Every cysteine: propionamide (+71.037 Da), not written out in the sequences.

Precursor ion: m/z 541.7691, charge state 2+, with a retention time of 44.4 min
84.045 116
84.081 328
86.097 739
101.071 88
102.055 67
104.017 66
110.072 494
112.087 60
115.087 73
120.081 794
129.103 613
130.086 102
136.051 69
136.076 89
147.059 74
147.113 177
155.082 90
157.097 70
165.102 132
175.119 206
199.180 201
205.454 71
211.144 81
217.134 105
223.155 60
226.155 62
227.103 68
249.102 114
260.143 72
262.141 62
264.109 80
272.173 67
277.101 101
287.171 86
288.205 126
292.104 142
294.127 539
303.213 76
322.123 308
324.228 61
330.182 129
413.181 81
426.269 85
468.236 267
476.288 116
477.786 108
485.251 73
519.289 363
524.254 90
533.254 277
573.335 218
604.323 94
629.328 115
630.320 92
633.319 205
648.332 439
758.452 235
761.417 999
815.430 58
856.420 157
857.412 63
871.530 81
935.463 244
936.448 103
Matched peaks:
| m/z | ion |
|---|---|
| 147.113 | y1 |
| 303.213 | y2 |
| 519.289 | y4 |
| 648.332 | y5 |
| 761.417 | y6 |
| 935.463 | y7 |
| 468.236 | y7 2+ |
| 322.123 | b2 |
| 129.103 | y1-H2O |
| 130.086 | y1-NH3 |
| 630.320 | y5-H2O |
| 294.127 | a2 |
| 533.254 | prec-NH3 2+ |
| 84.045 | E-H2O immonium |
| 84.081 | K-NH3 immonium |
| 86.097 | L/I immonium |
| 102.055 | E immonium |
| 112.087 | R-NH3 immonium |
| 120.081 | F immonium |
Sequence: FCLESERK [firm, 99%]
PTMs: only the fixed ones
Theoretical neutral mass: 1081.5226 Da
Intensity explained: 57%
Source protein: Polyadenylate-binding protein-interacting protein 1 (PAIP1, Q9H074)
Position in protein: 469-476
Organism: Homo sapiens
Measured neutral mass: 1081.524 Da
Stretches of unproven order: S5-E6

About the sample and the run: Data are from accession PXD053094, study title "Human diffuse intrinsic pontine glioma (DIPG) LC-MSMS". Taxonomy: Homo sapiens. Sample details: material: anti-Flag immunoprecipitate from whole-cell lysate; extract: Flag affinity pull-down, SDS-PAGE gel bands. enzyme=trypsin. Spectra from Q Exactive HF, fragmentation method HCD.